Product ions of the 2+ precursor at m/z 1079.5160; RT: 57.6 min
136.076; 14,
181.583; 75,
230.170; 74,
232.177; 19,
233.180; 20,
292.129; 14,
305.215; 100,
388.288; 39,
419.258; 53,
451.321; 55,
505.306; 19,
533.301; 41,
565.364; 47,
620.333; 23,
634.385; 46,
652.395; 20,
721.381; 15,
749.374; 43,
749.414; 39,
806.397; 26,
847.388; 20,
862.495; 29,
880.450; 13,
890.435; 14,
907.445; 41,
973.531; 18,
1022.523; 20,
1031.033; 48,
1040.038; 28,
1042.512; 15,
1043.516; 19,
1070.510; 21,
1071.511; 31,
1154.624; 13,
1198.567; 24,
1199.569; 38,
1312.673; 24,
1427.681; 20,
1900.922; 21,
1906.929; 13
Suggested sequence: (+304.21)-NNSEGTYQLDS(+79.97)NK(+304.21), confident
Mods: a TMTpro tag on the N-terminus, phosphorylation on S11 and a TMTpro tag on K13; Chemical formula: C75[13C]14H143N20[15N]4O35P; Calculated mass: 2157.0236 Da; Precursor error: -2.9 ppm; Explained intensity: 59%; Bond coverage: 11 of 12; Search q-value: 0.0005; Protein's organism: Plasmodium falciparum; Neutral mass: 2157.017 Da; Order taken from the database: D10-S11
Fragment annotation:
y1: 451.321
y2: 565.364
y4: 847.388
b1: 419.258
b2: 533.301
b3: 620.333
b4: 749.374
b5: 806.397
b6: 907.445
b7: 1070.510
b8: 1198.567
y3-H3PO4: 634.385
y4-H3PO4: 749.414
y5-H3PO4: 862.495
y6-NH3: 1071.511
a2: 505.306
a4: 721.381
a7: 1042.512
int(YQ): 292.129
imm(Y): 136.076
whole tag: 305.215
a7 13C: 1043.516

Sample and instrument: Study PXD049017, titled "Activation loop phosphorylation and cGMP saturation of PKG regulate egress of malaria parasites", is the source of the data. Organism of origin: Plasmodium falciparum 3D7. The study examines how stimulation loop phosphorylation (T695) and cGMP binding regulate the Plasmodium falciparum cGMP-dependent protein kinase PKG during egress. Schizonts from a PKG-GFP control line and rapamycin-treated T695A and T695E mutant lines were synchronised with compound 2, released for 15 minutes, and profiled by TMTpro 18-plex phosphoproteomics. All conditions are mixed in each run. Sample details: strain: 3D7; material: schizonts; treatment: compound 2 for 2 h then washout for 15 min; extract: phosphopeptides (SMOAC TiO2 and Fe-NTA), high pH reversed-phase fraction; tmt mix: PKG-GFP control, pkg T695A and pkg T695E lines (rapamycin treated), 3 biological x 2 technical replicates; fraction: 4. Proteins were digested with trypsin. For these measurements the instrument was Orbitrap Eclipse and fragmentation was done by HCD.